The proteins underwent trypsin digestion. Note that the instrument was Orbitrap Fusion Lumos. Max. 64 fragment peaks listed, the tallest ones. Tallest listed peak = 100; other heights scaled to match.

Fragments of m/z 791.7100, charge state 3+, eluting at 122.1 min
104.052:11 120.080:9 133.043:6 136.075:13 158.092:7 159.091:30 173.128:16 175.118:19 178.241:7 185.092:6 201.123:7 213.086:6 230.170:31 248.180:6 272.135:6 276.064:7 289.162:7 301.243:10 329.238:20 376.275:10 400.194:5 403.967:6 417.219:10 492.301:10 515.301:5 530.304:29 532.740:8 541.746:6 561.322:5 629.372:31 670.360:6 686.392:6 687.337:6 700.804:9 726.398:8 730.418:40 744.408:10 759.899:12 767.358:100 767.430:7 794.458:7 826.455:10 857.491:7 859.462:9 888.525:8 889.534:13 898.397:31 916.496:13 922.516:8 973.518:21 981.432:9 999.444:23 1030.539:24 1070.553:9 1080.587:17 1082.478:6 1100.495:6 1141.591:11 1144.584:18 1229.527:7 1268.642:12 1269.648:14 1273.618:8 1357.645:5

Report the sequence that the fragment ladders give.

The 3+ precursor at m/z 791.7100 corresponds to a neutral mass of 2372.108 Da.

With water plus a proton (19.018) as the starting point, the y ladder from the C-terminus reads:
y1 175.118: +156.100 = R
y2 289.162: +114.044 = N
y3 417.219: +128.057 = Q
y4 530.304: +113.085 = L/I
y5 629.372: +99.068 = V
y6 730.418: +101.046 = T
y7 916.496: +186.078 = W
y8 973.518: +57.022 = G
y9 1030.539: +57.021 = G
y10 1144.584: +114.045 = N
y11 1273.618: +129.034 = E
From the last y ion to the intact peptide (MH+): 1099.50 = unidentified residues

With a proton (1.007) as the starting point, the b ladder from the N-terminus reads:
b1 329.238: +328.231 = V with the terminal +229.16
b2 492.301: +163.063 = Y
b4 767.358: +275.057 = a gap that could be C(+57.02) + D
b5 898.397: +131.039 = M
b6 999.444: +101.047 = T
b7 1100.495: +101.051 = T
b8 1229.527: +129.032 = E

Combined: (tmt)-VY<275.057>MTTENGGWTVLQNR. These steps give only the mass of each gap. Mass does not tell L from I, so L stands for either.

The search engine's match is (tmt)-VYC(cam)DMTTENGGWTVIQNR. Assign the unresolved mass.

C(cam)D weighs 275.058, for the gap of 275.057.
The peptide's calculated mass is 2372.109 Da.

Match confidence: high, 99%
Labelled peaks:
104.052  imm(M)
133.043  imm(C(cam))
136.075  imm(Y)
158.092  y1-NH3
159.091  imm(W)
173.128  internal TV-CO
175.118  y1
201.123  internal TV
230.170  whole tag
272.135  y2-NH3
276.064  internal C(cam)D
289.162  y2
301.243  a1
329.238  b1
400.194  y3-NH3
417.219  y3
492.301  b2
530.304  y4
629.372  y5
730.418  y6
767.358  b4
898.397  b5
916.496  y7
973.518  y8
981.432  b6-H2O
999.444  b6
1030.539  y9
1082.478  b7-H2O
1100.495  b7
1144.584  y10
1229.527  b8
1273.618  y11
1357.645  y12-NH3